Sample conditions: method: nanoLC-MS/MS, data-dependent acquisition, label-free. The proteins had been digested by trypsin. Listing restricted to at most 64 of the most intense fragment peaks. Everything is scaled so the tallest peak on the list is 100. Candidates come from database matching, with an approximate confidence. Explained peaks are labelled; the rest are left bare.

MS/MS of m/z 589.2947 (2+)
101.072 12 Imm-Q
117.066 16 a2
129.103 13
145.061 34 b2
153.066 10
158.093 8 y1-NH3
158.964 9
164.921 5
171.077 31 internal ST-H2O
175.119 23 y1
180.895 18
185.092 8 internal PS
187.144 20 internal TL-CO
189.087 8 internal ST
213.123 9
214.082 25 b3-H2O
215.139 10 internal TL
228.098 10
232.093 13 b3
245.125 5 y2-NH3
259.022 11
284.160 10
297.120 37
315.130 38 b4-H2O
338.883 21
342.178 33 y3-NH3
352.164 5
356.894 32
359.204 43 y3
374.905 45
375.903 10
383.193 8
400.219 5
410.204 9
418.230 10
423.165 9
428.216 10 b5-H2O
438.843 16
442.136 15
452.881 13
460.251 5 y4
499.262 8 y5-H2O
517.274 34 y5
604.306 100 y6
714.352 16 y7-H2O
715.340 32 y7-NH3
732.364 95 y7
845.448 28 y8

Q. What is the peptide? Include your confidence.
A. {"SGSTLQSGTPSR": "99%"}